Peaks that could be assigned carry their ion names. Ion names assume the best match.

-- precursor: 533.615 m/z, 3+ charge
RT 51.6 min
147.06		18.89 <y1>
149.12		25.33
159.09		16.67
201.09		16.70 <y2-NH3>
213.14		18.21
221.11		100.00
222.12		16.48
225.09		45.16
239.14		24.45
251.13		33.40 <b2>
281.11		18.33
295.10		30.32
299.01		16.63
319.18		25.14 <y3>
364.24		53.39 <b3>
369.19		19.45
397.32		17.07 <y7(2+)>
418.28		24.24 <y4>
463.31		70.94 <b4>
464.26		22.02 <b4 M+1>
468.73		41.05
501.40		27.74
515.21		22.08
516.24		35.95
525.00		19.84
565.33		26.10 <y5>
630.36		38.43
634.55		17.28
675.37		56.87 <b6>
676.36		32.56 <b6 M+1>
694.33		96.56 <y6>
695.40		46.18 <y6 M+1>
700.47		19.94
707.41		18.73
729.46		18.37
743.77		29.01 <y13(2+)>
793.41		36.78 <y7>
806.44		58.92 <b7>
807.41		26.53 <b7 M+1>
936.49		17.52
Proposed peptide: IHIVPDMVEM[Oxidation]VTAK
Posterior probability: 99%
Alternatives: n/a
Molecular formula: C70H119N17O21S2 | Bond coverage: 11 of 13 | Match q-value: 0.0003 | Measured neutral mass: 1597.823 Da | Order taken from the database: P5-D6, T12-A13

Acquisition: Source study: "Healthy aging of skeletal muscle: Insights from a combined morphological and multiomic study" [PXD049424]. Sample origin: Homo sapiens. Sample conditions: material: skeletal muscle biopsy; clinical group: healthy (no neuromuscular disorder); extract: whole tissue protein lysate, tryptic digest. Protease for the digest: trypsin. Instrument: Orbitrap Fusion Lumos (fragmentation by HCD). Fragments were measured at unit resolution, so match them within 0.5 m/z.